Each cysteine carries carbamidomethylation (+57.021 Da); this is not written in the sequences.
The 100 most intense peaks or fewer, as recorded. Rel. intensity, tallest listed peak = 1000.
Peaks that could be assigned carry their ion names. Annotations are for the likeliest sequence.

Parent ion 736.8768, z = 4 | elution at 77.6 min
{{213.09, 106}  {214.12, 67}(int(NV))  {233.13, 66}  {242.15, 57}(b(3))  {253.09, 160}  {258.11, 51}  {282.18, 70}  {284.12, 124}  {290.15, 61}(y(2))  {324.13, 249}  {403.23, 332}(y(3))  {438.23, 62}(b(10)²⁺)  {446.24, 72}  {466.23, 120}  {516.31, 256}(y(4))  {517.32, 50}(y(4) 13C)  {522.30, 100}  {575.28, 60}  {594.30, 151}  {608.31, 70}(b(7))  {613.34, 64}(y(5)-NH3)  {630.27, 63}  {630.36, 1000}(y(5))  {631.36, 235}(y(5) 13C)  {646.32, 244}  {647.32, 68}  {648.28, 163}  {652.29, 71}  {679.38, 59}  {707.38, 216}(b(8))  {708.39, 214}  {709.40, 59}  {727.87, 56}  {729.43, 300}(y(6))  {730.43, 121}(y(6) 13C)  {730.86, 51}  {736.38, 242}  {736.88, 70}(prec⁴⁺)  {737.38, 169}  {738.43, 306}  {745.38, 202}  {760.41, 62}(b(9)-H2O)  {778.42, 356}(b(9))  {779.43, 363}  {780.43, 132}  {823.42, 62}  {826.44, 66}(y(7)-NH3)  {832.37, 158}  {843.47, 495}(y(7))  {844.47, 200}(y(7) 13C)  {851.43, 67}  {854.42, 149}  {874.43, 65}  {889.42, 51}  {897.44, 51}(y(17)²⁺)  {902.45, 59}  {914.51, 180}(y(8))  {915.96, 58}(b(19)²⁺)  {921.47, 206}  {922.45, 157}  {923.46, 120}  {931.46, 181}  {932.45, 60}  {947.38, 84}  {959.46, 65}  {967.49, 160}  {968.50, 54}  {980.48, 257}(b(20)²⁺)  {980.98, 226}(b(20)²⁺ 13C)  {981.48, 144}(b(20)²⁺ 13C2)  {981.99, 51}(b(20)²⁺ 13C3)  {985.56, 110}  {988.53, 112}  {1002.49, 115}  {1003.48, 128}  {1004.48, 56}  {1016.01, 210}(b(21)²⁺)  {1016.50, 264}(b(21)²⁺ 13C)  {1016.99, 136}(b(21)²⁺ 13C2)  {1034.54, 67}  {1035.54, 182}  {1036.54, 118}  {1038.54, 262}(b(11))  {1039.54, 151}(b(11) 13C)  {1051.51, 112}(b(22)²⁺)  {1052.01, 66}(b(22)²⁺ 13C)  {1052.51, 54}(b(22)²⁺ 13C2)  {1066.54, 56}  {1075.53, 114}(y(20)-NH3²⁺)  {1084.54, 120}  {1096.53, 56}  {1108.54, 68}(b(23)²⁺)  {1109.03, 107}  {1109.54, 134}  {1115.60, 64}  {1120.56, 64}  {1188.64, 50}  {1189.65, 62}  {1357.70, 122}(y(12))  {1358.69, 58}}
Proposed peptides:
1. LAGTAGHVAPYIGNGHAGWEAANVNLLDR - secure
Modified residues: none
Theoretical neutral mass: 2943.4740 Da
Mass error: +1.4 ppm
Matched intensity: 48%
Bonds covered: 17 of 28
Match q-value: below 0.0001
Protein's organism: Paracoccus denitrificans
Order not fixed by the main ion series: L1-G3, T4-H7, G13-A17, G18-W19, D28-R29

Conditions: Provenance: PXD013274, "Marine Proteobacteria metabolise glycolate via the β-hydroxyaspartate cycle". The sample was sourced from Paracoccus denitrificans PD1222. Enzyme: trypsin. Measured on Q Exactive.